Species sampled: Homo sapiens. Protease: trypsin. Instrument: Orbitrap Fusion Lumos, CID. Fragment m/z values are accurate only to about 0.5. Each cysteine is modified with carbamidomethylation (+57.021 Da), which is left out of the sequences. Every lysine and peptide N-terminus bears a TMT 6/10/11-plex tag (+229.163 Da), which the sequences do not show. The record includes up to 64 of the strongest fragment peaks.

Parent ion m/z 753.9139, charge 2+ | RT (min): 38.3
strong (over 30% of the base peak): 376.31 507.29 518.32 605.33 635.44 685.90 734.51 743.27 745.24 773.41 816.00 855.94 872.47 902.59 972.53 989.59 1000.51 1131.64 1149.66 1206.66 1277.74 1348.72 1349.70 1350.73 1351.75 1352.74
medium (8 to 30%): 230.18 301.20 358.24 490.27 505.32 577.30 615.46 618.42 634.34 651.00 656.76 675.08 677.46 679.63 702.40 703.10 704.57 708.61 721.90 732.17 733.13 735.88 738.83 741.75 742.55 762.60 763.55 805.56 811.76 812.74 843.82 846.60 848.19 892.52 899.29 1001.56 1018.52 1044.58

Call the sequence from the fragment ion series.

Precursor m/z = 753.9139, charge = 2+, neutral mass = 1505.813 Da.

y series, C-terminal residue first, counted from water plus a proton (19.018):
y1 376.31: +357.29 = K(+229.16)
y2 507.29: +130.98 = M
y3 635.44: +128.15 = Q
y4 734.51: +99.07 = V
y5 805.56: +71.05 = A
y6 902.59: +97.03 = P
y7 989.59: +87.00 = S
y8 1149.66: +160.07 = C(+57.02)
y9 1206.66: +57.00 = G
MH+ exceeds the last y ion by 300.16, corresponding to A with the terminal +229.16

Here is the b series, read from the N-terminus and starting from a proton (1.007):
b1 301.20: +300.19 = A with the terminal +229.16
b2 358.24: +57.04 = G
b3 518.32: +160.08 = C(+57.02)
b4 605.33: +87.01 = S
b5 702.40: +97.07 = P
b6 773.41: +71.01 = A
b7 872.47: +99.06 = V
b8 1000.51: +128.04 = Q
b9 1131.64: +131.13 = M
Gap between the last b ion and the whole peptide (MH+, less water): 357.17 = K(+229.16)

This spectrum was matched to AGCSPAVQMK, which has a computed mass of 1505.810 Da.

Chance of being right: 0.99
Explained peaks:
301.20	b1
358.24	b2
376.31	y1
490.27	a3
507.29	y2
518.32	b3
577.30	a4
605.33	b4
618.42	y3-NH3
635.44	y3
702.40	b5
734.51	y4
745.24	parent-H2O²⁺
773.41	b6
805.56	y5
872.47	b7
902.59	y6
989.59	y7
1000.51	b8
1001.56	b8+i
1131.64	b9
1149.66	y8
1206.66	y9